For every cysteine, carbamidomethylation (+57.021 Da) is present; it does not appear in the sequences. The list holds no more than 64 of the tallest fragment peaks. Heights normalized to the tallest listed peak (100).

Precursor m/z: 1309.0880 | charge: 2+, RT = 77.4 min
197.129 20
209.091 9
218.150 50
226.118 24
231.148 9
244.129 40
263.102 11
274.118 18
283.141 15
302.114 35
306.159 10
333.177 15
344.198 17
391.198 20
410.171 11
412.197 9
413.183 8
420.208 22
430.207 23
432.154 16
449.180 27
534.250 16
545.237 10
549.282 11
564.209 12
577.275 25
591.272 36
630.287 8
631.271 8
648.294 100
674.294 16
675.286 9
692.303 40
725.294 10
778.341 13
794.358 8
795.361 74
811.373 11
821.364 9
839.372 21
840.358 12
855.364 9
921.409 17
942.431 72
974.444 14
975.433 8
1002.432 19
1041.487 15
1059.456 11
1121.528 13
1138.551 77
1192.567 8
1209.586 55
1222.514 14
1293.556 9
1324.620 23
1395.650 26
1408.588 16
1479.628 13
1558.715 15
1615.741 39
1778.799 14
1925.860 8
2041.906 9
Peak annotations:
m/z 648.294: y7
m/z 1138.551: y11
m/z 795.361: y8
m/z 942.431: y9
m/z 1209.586: y12
m/z 218.150: y2
m/z 692.303: b5
m/z 244.129: b2
m/z 1615.741: y16
m/z 591.272: y6
m/z 302.114: int DW
m/z 449.180: int DWF
m/z 1395.650: y14
m/z 577.275: b4
m/z 226.118: b2-H2O
m/z 430.207: b3
m/z 1324.620: y13
m/z 420.208: y4
m/z 839.372: b6
m/z 197.129: int PV
m/z 1002.432: b7
m/z 274.118: int DW-CO
m/z 344.198: int PVF
m/z 1408.588: b11
m/z 534.250: y5
m/z 674.294: b5-H2O
m/z 1558.715: y15
m/z 333.177: y3
m/z 974.444: a7
m/z 1778.799: y17
m/z 1222.514: b9
m/z 1479.628: b12
m/z 1121.528: y11-NH3
m/z 778.341: y8-NH3
m/z 564.209: int DWFD
m/z 549.282: a4
m/z 410.171: int FDF
m/z 811.373: a6
m/z 263.102: int FD
m/z 1059.456: b8
m/z 1293.556: b10
m/z 412.197: b3-H2O
m/z 821.364: b6-H2O
m/z 630.287: y7-H2O
m/z 1192.567: y12-NH3
m/z 631.271: y7-NH3
m/z 413.183: b3-NH3
m/z 1925.860: y18
Potential peptides:
  KDWFDFYGYADAPVFFGGNSDAK [firm, 99%]
Modified residues: none
Monoisotopic mass: 2616.1598 Da
Precursor error: +0.6 ppm
Matched intensity: 86%
Bond coverage: 19 of 22
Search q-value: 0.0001
Protein match: Nucleoside-specific channel-forming protein Tsx (tsx, P0A928)
Residues: 67-89

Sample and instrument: The origin of the sample is Escherichia coli. The proteins underwent trypsin digestion. Data were collected with HCD fragmentation on Q Exactive.